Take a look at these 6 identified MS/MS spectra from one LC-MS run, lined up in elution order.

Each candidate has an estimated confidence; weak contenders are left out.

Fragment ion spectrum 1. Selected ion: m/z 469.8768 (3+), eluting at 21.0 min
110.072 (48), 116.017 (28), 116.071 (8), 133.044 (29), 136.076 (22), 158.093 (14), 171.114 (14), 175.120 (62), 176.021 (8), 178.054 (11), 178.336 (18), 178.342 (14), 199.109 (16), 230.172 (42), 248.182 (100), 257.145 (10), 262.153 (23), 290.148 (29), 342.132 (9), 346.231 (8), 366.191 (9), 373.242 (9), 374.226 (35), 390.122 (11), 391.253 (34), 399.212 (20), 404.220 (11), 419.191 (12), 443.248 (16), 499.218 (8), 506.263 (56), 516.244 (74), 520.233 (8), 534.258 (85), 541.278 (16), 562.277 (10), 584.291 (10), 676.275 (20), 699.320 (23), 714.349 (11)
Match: (+229.16)-GSC(+57.02)PTC(+57.02)PEDR (prob. 0.99)
PTMs: a TMT 6/10/11-plex tag on the N-terminus, carbamidomethylation on C3 and carbamidomethylation on C6
Molecular formula: C52[13C]4H91N16[15N]O21S2
Peak annotations:
  534.258 b3
  516.244 y4
  175.120 y1
  506.263 a3
  230.172 whole tag
  374.226 b2
  133.044 immonium C(cam)
  290.148 y2
  676.275 y5
  199.109 internal-PT
  158.093 y1-NH3
  171.114 internal-PT-CO
  419.191 y3
  714.349 b5-H2O
  342.132 internal-PED
  499.218 y4-NH3
  346.231 a2

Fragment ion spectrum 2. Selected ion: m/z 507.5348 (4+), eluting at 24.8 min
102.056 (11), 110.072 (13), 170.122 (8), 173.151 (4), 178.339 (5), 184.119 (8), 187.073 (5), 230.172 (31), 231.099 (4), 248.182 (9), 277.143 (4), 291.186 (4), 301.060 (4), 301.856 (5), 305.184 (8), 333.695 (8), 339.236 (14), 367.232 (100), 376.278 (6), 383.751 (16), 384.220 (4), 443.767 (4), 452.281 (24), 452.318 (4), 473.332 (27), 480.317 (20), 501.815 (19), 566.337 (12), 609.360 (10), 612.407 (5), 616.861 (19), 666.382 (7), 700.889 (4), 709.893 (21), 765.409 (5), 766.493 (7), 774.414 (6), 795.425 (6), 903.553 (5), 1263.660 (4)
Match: (+229.16)-HIEGETEVHHRPK(+229.16) (prob. 0.99)
PTMs: a TMT 6/10/11-plex tag on the N-terminus and a TMT 6/10/11-plex tag on K13
Molecular formula: C83[13C]8H145N25[15N]2O25
Taxon: Homo sapiens
Peak annotations:
  367.232 b1
  230.172 whole tag
  473.332 y2
  452.281 y5++
  709.893 y10++
  480.317 b2
  501.815 y6++
  616.861 y8++
  383.751 y4++
  339.236 a1
  110.072 immonium H
  566.337 y7++
  102.056 immonium E
  609.360 b3
  333.695 b4++
  184.119 b1++
  305.184 b3++
  666.382 b4
  766.493 y4
  774.414 y11++
  795.425 b5
  376.278 y1
  612.407 y3-NH3
  765.409 y11-H2O++
  903.553 y5
  187.073 internal-EG
  301.856 y5+++
  443.767 y5-NH3++
  231.099 internal-ET
  452.318 a2
  700.889 y10-H2O++

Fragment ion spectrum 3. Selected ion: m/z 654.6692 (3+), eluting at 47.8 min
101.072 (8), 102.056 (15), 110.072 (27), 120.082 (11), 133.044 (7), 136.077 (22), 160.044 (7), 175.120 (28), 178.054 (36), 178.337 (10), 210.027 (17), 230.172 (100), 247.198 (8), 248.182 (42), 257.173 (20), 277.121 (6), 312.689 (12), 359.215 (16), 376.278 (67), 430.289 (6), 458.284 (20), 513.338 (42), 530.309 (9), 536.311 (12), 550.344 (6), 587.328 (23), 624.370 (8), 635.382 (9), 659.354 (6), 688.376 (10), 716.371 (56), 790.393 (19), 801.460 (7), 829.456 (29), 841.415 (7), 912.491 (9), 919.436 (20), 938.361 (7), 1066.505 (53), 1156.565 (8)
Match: (+229.16)-EVEELM(+15.99)EDTQHK(+229.16) (prob. 0.99)
PTMs: a TMT 6/10/11-plex tag on the N-terminus, oxidation on M6 and a TMT 6/10/11-plex tag on K12
Molecular formula: C77[13C]8H138N18[15N]2O30S
Peak annotations:
  230.172 whole tag
  376.278 y1
  716.371 b4
  513.338 y2
  829.456 b5
  110.072 immonium H
  587.328 b3
  257.173 y2++
  458.284 b2
  359.215 b1
  102.056 immonium E
  312.689 y3-NH3++
  688.376 a4
  912.491 b6-CH4SO
  101.072 immonium Q
  624.370 y3-NH3
  1156.565 b8-CH4SO
  801.460 a5
  430.289 a2

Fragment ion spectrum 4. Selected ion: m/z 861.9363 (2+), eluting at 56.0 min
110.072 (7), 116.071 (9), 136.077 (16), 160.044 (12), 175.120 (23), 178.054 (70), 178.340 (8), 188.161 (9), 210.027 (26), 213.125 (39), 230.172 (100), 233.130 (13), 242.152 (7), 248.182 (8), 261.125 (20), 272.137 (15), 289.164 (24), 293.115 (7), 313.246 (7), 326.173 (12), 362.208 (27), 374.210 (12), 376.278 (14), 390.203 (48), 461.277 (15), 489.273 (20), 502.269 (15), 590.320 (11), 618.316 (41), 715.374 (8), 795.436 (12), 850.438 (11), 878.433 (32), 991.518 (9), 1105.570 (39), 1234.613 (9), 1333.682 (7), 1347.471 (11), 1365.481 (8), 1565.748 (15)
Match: (+229.16)-C(+57.02)VEPYIQVSENR (prob. 0.99)
PTMs: a TMT 6/10/11-plex tag on the N-terminus and carbamidomethylation on C1
Molecular formula: C71[13C]4H120N19[15N]O24S
Taxon: Homo sapiens
Peak annotations:
  230.172 whole tag
  390.203 b1
  618.316 b3
  1105.570 y9
  878.433 b5
  362.208 a1
  289.164 y2
  175.120 y1
  261.125 internal-PY
  489.273 b2
  136.077 immonium Y
  461.277 a2
  272.137 y2-NH3
  502.269 internal-PYIQ
  233.130 internal-PY-CO
  326.173 internal-VEP
  374.210 internal-PYI
  850.438 a5
  590.320 a3
  991.518 b6
  1234.613 y10
  715.374 b4
  1333.682 y11
  242.152 internal-IQ

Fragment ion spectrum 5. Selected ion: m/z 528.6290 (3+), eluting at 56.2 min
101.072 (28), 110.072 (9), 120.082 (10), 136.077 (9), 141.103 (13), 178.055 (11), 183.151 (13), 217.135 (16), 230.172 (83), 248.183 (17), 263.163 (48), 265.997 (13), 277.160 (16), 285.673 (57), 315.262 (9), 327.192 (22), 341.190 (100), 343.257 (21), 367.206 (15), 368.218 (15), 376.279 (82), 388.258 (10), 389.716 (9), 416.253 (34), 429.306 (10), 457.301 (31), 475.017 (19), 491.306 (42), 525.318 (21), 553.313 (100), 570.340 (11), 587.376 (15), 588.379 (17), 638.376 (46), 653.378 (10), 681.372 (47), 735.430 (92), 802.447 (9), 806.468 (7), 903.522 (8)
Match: (+229.16)-WHQPAPFDK(+229.16) (prob. 0.99)
PTMs: a TMT 6/10/11-plex tag on the N-terminus and a TMT 6/10/11-plex tag on K9
Molecular formula: C70[13C]8H112N16[15N]2O17
Peak annotations:
  553.313 b2
  341.190 b3++
  735.430 y4
  230.172 whole tag
  376.279 y1
  681.372 b3
  638.376 y3
  491.306 y2
  416.253 b1
  101.072 immonium Q
  525.318 a2
  277.160 b2++
  368.218 y4++
  120.082 immonium F
  653.378 a3
  388.258 a1
  389.716 b4++
  110.072 immonium H
  903.522 y6
  806.468 y5

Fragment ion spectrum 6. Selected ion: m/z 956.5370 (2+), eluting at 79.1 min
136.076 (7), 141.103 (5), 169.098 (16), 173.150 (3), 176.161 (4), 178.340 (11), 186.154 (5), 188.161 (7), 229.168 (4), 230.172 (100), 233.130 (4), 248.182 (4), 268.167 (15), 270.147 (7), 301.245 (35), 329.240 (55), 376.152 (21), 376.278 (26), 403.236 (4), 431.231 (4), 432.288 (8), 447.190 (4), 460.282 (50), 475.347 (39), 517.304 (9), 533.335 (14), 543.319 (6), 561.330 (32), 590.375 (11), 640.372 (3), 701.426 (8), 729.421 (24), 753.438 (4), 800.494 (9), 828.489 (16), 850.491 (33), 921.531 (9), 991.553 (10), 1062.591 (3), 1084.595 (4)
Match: (+229.16)-VMTPAVYAPYDVK(+229.16) (prob. 0.99)
PTMs: a TMT 6/10/11-plex tag on the N-terminus and a TMT 6/10/11-plex tag on K13
Molecular formula: C84[13C]8H144N16[15N]2O23S
Taxon: Homo sapiens
Peak annotations:
  230.172 whole tag
  329.240 b1
  460.282 b2
  475.347 y2
  301.245 a1
  850.491 y5
  561.330 b3
  376.278 y1
  729.421 b5
  376.152 internal-PYD
  169.098 internal-PA
  828.489 b6
  268.167 internal-PAV
  533.335 a3
  590.375 y3
  991.553 b7
  921.531 y6
  800.494 a6
  701.426 a5
  432.288 a2
  270.147 internal-TPA
  136.076 immonium Y
  543.319 b3-H2O
  141.103 internal-PA-CO
  1084.595 y7
  447.190 internal-APYD
  753.438 y4
  431.231 internal-PAVY
  1062.591 b8
  640.372 b4-H2O

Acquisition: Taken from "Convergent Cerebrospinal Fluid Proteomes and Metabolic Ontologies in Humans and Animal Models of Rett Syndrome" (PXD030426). Organisms in this study: Homo sapiens and Rattus norvegicus. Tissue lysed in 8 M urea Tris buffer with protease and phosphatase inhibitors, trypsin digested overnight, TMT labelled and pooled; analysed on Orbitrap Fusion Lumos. The protein sample was treated with trypsin for digestion. Tandem mass spectra were obtained on Orbitrap Fusion Lumos by means of HCD fragmentation.